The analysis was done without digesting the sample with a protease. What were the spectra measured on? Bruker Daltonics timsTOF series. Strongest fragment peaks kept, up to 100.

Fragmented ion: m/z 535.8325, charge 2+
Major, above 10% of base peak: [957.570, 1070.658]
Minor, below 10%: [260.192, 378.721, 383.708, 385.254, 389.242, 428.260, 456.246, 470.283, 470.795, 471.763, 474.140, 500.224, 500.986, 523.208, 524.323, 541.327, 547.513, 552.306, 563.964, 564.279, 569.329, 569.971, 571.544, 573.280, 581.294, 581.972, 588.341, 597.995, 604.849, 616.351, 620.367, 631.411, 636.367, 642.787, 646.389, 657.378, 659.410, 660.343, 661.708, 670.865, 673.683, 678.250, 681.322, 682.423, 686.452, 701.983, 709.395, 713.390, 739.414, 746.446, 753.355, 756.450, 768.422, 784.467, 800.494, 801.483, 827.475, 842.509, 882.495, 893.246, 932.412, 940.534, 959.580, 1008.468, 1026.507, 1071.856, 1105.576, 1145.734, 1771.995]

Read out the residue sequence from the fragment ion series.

Given a precursor m/z of 535.8325 and a charge of 2+, the neutral mass equals 1069.650 Da.

Reading the y ions from the C-terminus, with water plus a proton (19.018) as the start:
y(n) 389.242: +370.224 = an open gap
y(n) 686.452: +297.210 = an open gap
y(n) 801.483: +115.031 = D
y(n) 957.570: +156.087 = R
Remainder from the last y ion to MH+: 113.09 = L/I

b series, N-terminal residue first, counted from a proton (1.007):
b(n) 456.246: +455.239 = an open gap
b(n) 569.329: +113.083 = L/I
b(n) 682.423: +113.094 = L/I
From the final b ion to the full peptide (MH+, water subtracted): 370.22 = an open gap

The complement of y 686.452 lies 71.03 from b 456.246: A

Partial sequence: LRDALL{370.224}. L is written for L/I.

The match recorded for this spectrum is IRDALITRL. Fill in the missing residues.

Gap 370.224 -> TRL (370.233)
Peptide mass: 1069.661 Da (calculated).

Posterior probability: 99%
Peak labels: [(389.242, "y3"), (686.452, "y6"), (801.483, "y7"), (957.570, "y8"), (456.246, "b4"), (569.329, "b5"), (682.423, "b6"), (470.283, "b8 2+"), (784.467, "y7-NH3"), (940.534, "y8-NH3"), (470.795, "y8-NH3 2+"), (552.306, "b5-NH3"), (383.708, "b7-NH3 2+"), (428.260, "a4"), (1070.658, "parent")]